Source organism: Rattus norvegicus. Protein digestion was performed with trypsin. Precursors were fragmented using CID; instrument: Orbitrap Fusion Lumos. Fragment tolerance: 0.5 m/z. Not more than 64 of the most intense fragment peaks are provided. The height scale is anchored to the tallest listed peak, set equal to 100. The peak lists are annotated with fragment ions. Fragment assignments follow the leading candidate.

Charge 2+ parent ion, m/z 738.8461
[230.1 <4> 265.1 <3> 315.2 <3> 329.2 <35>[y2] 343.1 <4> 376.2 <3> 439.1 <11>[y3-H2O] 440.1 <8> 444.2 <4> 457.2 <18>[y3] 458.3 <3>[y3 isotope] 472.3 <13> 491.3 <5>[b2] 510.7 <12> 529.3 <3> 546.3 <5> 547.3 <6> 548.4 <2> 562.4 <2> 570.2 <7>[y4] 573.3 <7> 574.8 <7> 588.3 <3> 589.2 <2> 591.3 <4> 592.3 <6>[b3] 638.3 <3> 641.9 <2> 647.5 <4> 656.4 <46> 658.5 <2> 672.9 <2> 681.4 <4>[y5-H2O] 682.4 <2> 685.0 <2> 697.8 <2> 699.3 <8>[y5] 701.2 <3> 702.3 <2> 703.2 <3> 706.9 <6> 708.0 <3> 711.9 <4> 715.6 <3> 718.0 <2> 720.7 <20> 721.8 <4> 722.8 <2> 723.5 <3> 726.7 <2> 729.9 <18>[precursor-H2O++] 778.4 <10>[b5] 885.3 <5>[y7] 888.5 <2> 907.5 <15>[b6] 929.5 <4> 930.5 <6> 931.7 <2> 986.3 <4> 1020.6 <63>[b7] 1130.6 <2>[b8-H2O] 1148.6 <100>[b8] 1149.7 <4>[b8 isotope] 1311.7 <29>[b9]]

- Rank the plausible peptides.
  [TMT6plex]-NFTGEEIQYM[Oxidation] (99%)

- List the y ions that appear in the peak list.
  y2, y3, y4, y5 and y7.

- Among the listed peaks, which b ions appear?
  b2, b3, b5, b6, b7, b8 and b9.

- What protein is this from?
  Ornithine transcarbamylase, mitochondrial (Otc, P00481), residues 47 to 56.

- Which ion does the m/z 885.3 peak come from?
  Peak m/z 885.3 -> y7: the last 7 residues (GEEIQYM), charge 1+.